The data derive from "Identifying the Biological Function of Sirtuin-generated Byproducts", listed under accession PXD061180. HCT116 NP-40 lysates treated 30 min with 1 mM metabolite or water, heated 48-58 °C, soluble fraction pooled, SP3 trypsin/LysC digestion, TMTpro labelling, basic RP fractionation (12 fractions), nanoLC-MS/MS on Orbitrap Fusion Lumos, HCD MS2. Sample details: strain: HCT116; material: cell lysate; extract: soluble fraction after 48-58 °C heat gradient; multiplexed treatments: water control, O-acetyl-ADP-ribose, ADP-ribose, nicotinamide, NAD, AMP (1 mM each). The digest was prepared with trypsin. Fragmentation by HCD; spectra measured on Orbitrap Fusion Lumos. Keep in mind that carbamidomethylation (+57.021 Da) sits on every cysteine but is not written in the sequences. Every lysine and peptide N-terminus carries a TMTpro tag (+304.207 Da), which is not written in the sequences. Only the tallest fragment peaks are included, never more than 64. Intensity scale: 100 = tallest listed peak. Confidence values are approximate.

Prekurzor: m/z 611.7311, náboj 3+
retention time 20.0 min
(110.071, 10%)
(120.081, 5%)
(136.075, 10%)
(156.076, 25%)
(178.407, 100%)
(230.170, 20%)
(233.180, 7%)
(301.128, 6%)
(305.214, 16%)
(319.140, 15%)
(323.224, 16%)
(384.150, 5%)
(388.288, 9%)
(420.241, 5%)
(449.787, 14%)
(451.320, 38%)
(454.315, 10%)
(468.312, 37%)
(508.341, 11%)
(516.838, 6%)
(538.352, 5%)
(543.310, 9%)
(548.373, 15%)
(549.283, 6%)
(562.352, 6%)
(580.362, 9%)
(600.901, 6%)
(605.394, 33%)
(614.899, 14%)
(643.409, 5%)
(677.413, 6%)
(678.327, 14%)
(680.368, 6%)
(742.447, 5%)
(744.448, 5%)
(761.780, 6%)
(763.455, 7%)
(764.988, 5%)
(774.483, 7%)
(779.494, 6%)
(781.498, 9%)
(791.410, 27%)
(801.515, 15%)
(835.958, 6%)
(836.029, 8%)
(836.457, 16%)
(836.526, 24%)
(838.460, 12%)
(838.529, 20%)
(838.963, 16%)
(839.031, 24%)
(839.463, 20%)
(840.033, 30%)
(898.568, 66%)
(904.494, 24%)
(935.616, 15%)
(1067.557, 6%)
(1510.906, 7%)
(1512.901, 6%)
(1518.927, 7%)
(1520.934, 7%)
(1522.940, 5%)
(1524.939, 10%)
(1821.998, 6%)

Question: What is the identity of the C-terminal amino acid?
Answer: Lysine, written K.

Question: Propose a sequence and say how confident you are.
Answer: {"PTKPPVGPK": "99%"}

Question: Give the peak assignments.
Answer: 898.568 y(6), 451.320 y(1), 468.312 b(3)++, 605.394 y(3), 305.214 whole tag, 801.515 y(5), 548.373 y(2), 935.616 b(3), 449.787 y(6)++, 614.899 b(6)++, 516.838 b(4)++, 643.409 b(7)++